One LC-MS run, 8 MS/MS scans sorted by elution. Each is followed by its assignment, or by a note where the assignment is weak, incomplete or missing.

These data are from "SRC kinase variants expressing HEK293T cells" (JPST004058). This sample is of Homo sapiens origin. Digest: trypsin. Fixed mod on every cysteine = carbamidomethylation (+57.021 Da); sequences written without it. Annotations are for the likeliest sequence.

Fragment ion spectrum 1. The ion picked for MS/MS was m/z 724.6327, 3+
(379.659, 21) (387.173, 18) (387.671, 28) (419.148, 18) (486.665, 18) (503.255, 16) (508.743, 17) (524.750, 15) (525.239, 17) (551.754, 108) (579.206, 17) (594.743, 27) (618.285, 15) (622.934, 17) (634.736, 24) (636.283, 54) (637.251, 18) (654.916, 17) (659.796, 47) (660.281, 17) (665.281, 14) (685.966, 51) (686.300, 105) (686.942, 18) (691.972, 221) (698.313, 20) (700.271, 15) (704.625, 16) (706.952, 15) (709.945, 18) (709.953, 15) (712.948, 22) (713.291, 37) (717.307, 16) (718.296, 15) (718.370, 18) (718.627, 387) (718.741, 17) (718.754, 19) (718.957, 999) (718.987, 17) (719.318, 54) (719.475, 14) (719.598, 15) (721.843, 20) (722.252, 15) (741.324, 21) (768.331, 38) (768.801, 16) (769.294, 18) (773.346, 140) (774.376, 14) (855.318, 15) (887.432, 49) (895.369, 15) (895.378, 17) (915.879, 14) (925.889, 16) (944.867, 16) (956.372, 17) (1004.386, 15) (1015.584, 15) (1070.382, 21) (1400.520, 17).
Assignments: 387.173 is y7²⁺, 419.148 is b7-NH3²⁺, 551.754 is y10²⁺, 579.206 is b10²⁺, 594.743 is b11-H3PO4²⁺, 634.736 is b11-H2O²⁺, 636.283 is y6, 659.796 is y12²⁺, 691.972 is precursor-H3PO4³⁺, 700.271 is b12²⁺, 717.307 is y13²⁺, 718.627 is precursor-H2O³⁺, 718.957 is precursor-NH3³⁺, 722.252 is b6-NH3, 768.801 is b13²⁺, 773.346 is y7, 895.369 is y17-H3PO4²⁺, 1004.386 is b18-H2O²⁺, 1070.382 is b9
Peptide matches:
#1 QRGS[Phospho]ETDTDSEIHESASDK - 0.75
#2 QRGSET[Phospho]DTDSEIHESASDK - 0.15

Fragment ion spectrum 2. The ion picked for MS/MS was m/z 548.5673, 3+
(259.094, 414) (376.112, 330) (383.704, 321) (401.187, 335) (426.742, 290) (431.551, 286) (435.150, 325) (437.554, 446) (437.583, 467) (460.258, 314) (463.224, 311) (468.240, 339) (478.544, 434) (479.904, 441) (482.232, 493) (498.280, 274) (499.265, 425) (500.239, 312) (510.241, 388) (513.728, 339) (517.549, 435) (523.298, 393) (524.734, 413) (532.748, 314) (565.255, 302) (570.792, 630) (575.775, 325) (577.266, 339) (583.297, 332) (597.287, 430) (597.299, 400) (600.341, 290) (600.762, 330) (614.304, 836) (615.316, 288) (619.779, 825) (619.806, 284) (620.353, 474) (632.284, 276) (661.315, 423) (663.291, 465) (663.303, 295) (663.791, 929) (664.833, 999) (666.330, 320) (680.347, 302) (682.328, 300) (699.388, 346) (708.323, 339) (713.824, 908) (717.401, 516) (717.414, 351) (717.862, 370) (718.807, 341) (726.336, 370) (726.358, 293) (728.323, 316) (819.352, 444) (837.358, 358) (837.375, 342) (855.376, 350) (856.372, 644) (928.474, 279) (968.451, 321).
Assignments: 383.704 is y7-H3PO4²⁺, 532.748 is y9²⁺, 570.792 is y11-H3PO4²⁺, 583.297 is y5-NH3, 614.304 is y12-H3PO4²⁺, 619.779 is y11²⁺, 663.291 is y12²⁺, 664.833 is y13-H3PO4²⁺, 680.347 is y6-NH3, 713.824 is y13²⁺
Peptide matches:
#1 GCTSSSSLS[Phospho]PPRGDR - 0.85

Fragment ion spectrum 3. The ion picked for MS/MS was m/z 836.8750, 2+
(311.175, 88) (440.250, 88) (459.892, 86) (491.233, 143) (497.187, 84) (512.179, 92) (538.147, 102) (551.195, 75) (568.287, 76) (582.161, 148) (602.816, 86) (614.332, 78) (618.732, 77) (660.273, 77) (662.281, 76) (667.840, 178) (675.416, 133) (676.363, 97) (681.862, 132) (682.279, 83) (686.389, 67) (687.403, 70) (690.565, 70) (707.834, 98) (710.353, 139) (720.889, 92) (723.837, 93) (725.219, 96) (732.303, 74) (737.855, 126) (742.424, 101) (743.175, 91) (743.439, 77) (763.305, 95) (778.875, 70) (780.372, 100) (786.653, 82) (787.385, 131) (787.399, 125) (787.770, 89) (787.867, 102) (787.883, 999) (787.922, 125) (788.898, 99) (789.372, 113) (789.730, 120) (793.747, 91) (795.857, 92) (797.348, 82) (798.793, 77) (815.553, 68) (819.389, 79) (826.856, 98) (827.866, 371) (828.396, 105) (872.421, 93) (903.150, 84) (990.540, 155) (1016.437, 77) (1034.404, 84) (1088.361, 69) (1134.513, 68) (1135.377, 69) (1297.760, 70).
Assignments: 582.161 is b5, 667.840 is y11²⁺, 732.303 is b7-H3PO4, 742.424 is y6, 787.883 is precursor-H3PO4²⁺, 827.866 is precursor-H2O²⁺, 990.540 is y8
Peptide matches:
#1 S[Phospho]GNNETFTPNRVEK - 0.85

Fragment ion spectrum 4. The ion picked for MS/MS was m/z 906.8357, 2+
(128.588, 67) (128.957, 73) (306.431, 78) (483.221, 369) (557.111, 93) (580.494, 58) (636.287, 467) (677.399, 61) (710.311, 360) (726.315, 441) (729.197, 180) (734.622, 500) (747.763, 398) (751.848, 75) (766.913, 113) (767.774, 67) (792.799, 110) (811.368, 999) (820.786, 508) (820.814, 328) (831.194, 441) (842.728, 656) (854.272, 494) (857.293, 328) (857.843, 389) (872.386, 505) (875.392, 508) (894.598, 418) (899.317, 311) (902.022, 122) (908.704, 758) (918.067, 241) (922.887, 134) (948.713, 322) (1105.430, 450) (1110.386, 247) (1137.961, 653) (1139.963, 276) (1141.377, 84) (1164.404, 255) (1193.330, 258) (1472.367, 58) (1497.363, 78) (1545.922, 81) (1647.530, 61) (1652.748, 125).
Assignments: 820.786 is y12²⁺, 857.843 is precursor-H3PO4²⁺
Peptide matches:
#1 TAFY[Phospho]NEDDSEEEQR - 0.45
#2 TAFYNEDDS[Phospho]EEEQR - 0.15

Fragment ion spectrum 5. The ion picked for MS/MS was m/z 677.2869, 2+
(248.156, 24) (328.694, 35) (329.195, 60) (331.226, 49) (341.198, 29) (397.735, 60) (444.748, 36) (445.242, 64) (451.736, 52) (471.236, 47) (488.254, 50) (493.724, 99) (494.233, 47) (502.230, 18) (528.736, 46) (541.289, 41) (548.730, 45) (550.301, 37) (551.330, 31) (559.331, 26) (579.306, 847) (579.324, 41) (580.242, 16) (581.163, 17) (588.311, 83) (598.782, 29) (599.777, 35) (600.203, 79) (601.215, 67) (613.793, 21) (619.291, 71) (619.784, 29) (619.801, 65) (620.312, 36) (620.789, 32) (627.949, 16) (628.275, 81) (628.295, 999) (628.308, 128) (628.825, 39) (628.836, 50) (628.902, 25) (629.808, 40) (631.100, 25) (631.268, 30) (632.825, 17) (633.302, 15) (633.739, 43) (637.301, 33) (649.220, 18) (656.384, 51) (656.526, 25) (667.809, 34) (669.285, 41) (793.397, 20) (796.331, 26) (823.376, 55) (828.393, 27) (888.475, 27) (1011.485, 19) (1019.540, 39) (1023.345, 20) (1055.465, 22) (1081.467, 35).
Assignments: 328.694 is y5²⁺, 331.226 is y2, 488.254 is y8-H3PO4²⁺, 493.724 is y7²⁺, 528.736 is y8-NH3²⁺, 559.331 is y4, 600.203 is b5-H3PO4, 628.295 is precursor-H3PO4²⁺, 656.384 is y5, 796.331 is b7-H3PO4, 823.376 is y6, 888.475 is y7-H3PO4, 1023.345 is b8, 1055.465 is y8-H2O, 1081.467 is b9-H3PO4
Peptide matches:
#1 S[Phospho]LSYS[Phospho]PVERR - 0.90
#2 SLS[Phospho]YS[Phospho]PVERR - 0.05

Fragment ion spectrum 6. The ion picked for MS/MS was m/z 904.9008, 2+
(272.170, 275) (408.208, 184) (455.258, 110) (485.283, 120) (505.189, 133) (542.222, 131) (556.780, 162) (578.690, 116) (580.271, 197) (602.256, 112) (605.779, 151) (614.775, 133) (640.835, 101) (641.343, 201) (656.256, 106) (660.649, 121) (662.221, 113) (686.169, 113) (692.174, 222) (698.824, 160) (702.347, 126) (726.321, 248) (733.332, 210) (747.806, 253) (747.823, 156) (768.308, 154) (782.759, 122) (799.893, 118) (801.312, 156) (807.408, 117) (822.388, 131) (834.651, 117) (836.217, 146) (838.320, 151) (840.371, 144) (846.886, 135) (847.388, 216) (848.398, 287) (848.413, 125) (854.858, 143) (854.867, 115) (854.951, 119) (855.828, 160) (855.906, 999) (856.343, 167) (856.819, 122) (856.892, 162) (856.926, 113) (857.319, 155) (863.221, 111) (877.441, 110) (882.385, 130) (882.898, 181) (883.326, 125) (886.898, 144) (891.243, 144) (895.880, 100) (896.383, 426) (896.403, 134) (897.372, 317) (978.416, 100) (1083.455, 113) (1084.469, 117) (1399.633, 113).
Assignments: 272.170 is y2, 614.775 is y11-H3PO4²⁺, 698.824 is y13-H3PO4²⁺, 726.321 is y6, 747.806 is y13²⁺, 801.312 is b8-NH3, 895.880 is precursor-H2O²⁺, 1083.455 is b10
Peptide matches:
#1 NSLPAS[Phospho]PAHQLSSS[Phospho]PR - 0.65
#2 NSLPAS[Phospho]PAHQLSS[Phospho]SPR - 0.10
#3 NSLPAS[Phospho]PAHQLS[Phospho]SSPR - 0.05

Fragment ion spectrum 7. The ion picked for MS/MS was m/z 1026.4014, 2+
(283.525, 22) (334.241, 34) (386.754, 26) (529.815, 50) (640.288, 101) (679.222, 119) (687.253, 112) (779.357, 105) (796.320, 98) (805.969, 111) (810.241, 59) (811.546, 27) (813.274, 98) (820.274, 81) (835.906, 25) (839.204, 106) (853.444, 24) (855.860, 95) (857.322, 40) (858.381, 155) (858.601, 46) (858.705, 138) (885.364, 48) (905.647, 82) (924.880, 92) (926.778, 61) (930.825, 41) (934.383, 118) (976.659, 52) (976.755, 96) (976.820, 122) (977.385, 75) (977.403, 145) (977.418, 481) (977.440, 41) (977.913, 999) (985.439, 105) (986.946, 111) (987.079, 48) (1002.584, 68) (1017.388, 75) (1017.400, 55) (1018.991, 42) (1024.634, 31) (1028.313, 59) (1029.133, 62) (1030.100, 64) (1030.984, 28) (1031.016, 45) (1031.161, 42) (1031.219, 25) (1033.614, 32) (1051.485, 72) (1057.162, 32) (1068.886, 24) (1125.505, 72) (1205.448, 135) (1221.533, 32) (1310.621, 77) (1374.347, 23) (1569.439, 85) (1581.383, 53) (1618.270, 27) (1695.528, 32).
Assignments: 687.253 is b6-H2O, 977.403 is precursor-H3PO4²⁺, 977.440 is y8-NH3, 1017.388 is precursor-H2O²⁺, 1051.485 is y9, 1695.528 is b14
Peptide matches:
#1 VAS[Phospho]ETHS[Phospho]EGSEYEELPK - 0.25
#2 VAS[Phospho]ET[Phospho]HSEGSEYEELPK - 0.10
#3 VASET[Phospho]HS[Phospho]EGSEYEELPK - 0.10

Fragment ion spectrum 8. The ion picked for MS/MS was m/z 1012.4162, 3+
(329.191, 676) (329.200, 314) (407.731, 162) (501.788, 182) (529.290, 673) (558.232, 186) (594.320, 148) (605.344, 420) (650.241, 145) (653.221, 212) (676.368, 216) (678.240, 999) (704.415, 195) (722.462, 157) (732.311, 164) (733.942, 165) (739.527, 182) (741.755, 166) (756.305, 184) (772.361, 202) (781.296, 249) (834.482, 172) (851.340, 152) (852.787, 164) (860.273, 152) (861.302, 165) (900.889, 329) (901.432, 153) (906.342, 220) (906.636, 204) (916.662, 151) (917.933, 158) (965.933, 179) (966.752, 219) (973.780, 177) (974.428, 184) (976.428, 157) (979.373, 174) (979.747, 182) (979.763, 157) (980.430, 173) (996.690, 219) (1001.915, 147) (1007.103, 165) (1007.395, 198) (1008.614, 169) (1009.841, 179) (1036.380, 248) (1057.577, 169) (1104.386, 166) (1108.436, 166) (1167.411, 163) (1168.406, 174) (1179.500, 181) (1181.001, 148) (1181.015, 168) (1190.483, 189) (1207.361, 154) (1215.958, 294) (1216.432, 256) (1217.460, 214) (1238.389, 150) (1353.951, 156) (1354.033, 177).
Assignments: 329.191 is y3, 529.290 is y10²⁺, 605.344 is y5, 650.241 is a6, 678.240 is b6, 704.415 is y6, 900.889 is y17²⁺, 906.342 is b8, 979.763 is precursor-H3PO4³⁺, 1057.577 is y10, 1179.500 is y22²⁺, 1217.460 is b11-H2O
Peptide matches:
#1 TCETGEPMEAESGDTS[Phospho]SEGPAQVYLPGR - 0.35
#2 TCETGEPMEAESGDTSS[Phospho]EGPAQVYLPGR - 0.35
#3 TCETGEPMEAESGDT[Phospho]SSEGPAQVYLPGR - 0.10
#4 TCETGEPMEAES[Phospho]GDTSSEGPAQVYLPGR - 0.10